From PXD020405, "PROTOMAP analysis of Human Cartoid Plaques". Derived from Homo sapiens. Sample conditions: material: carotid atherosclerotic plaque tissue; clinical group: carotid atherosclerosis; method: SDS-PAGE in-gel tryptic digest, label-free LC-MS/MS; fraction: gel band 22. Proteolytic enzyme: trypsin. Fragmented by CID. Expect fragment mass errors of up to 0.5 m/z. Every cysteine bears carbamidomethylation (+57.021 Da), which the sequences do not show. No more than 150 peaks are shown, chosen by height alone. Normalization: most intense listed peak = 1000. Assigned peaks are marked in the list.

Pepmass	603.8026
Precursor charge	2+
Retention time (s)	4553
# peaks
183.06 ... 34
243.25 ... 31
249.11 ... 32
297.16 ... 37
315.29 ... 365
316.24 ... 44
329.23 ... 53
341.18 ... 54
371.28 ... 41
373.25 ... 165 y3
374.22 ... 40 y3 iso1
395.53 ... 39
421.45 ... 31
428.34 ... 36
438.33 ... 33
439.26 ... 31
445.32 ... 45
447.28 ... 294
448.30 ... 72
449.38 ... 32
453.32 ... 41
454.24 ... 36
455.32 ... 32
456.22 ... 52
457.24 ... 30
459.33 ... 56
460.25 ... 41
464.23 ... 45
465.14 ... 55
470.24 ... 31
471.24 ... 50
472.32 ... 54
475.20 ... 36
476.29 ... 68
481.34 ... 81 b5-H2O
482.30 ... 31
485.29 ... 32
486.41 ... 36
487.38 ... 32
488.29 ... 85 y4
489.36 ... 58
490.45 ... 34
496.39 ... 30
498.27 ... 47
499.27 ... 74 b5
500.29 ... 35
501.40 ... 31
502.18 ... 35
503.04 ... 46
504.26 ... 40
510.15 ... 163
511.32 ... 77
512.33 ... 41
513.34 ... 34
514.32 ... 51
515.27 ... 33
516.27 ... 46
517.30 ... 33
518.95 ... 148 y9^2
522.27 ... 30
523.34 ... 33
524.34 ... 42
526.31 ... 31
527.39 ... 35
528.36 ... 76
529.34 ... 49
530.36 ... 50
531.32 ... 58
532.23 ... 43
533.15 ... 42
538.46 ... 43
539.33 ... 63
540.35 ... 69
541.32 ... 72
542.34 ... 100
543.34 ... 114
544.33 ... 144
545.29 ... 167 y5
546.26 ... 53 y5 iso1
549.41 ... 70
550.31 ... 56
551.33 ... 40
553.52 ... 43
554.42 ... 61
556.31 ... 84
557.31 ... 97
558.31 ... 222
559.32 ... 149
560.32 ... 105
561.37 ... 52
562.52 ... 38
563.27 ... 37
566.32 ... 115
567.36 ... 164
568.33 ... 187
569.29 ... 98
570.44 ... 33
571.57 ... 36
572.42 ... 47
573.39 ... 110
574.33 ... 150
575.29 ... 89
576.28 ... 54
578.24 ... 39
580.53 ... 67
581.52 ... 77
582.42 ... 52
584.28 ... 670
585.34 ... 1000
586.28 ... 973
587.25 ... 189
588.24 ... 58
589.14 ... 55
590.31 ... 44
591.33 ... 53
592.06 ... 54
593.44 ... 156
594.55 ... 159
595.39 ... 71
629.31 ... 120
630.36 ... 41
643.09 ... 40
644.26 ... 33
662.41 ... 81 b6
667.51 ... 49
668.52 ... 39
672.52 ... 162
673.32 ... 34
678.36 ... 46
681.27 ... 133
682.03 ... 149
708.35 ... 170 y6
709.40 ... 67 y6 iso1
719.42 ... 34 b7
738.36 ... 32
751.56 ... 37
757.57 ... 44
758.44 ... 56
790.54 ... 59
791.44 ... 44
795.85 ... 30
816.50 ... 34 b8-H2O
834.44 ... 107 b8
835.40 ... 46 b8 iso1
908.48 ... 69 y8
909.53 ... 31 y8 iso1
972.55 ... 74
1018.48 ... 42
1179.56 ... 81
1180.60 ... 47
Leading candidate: GIQSLYGDPKE [very likely, 90%]
Modifications: none; Precursor mass error: -1.8 ppm; Intensity explained: 11%; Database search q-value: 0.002; From protein: Macrophage metalloelastase (MMP12, P39900); Organism: Homo sapiens; Peptide ends: one end was not made by the enzyme